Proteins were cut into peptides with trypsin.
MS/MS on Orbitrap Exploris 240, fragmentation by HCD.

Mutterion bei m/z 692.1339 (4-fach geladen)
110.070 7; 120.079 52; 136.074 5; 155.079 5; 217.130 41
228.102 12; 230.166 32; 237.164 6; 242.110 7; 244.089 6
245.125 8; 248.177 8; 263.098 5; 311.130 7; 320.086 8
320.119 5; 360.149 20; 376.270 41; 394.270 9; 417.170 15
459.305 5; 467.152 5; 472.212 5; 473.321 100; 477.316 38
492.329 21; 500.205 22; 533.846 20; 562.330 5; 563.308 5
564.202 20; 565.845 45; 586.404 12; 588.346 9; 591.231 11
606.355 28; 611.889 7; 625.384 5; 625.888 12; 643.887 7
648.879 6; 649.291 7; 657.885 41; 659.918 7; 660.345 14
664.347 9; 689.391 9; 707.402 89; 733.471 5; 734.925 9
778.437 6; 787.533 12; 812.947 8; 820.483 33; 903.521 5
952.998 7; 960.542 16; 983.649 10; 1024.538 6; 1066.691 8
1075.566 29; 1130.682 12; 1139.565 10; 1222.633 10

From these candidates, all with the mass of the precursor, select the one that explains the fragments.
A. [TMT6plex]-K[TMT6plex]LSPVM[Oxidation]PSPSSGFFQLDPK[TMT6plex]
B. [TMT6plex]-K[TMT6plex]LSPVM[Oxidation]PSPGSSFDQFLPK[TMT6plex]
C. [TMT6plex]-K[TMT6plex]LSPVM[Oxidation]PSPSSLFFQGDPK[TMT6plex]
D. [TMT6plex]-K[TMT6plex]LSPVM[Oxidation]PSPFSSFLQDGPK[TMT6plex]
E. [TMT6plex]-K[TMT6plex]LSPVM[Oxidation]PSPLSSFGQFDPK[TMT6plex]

Candidate B.

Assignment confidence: very strong
Peak annotations:
- 120.079: imm(F)
- 230.166: tag ion
- 237.164: y2++
- 242.110: int SPG
- 376.270: y1
- 394.270: b3++
- 473.321: y2
- 492.329: b5++
- 565.845: b6++
- 586.404: y3
- 591.231: int PGSSFD
- 648.879: b8-H2O++
- 657.885: b8++
- 733.471: y4
- 734.925: b10++
- 778.437: b11++
- 787.533: b3
- 812.947: b12-H2O++
- 952.998: b14++
- 983.649: b5
- 1066.691: b6-CH4SO
- 1130.682: b6